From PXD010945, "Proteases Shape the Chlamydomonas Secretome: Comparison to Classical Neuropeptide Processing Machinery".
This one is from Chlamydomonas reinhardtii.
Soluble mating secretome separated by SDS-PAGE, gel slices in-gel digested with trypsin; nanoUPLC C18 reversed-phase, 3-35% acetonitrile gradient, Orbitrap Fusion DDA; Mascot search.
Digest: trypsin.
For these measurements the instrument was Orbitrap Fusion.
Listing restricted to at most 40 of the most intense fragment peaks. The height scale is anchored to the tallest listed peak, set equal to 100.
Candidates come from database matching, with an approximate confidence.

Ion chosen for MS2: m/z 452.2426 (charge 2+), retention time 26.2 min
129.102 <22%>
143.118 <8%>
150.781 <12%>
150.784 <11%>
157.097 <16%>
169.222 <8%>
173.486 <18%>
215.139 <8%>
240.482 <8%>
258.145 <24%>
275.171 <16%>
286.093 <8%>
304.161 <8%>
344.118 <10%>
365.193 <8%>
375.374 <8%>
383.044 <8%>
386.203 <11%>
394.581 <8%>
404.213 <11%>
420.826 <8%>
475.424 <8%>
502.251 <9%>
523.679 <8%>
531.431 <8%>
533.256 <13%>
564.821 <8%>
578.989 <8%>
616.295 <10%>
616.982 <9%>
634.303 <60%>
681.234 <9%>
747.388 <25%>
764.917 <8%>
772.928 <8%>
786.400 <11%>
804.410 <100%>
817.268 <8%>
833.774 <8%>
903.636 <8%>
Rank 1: VGLTEEQK (prob. 99%)
Mods: none; Formula: C38H66N10O15; Precursor error: -0.3 ppm; Explained intensity: 59%; Backbone bonds with an ion: 6 of 7; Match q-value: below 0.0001; Species: Chlamydomonas reinhardtii; Observed mass: 902.471 Da
Peak assignments: 129.102: a2, 157.097: b2, 215.139: internal LT, 258.145: y2-NH3, 275.171: y2, 365.193: y6-H2O 2+, 386.203: y3-H2O, 404.213: y3, 533.256: y4, 616.295: y5-H2O, 634.303: y5, 747.388: y6, 786.400: y7-H2O, 804.410: y7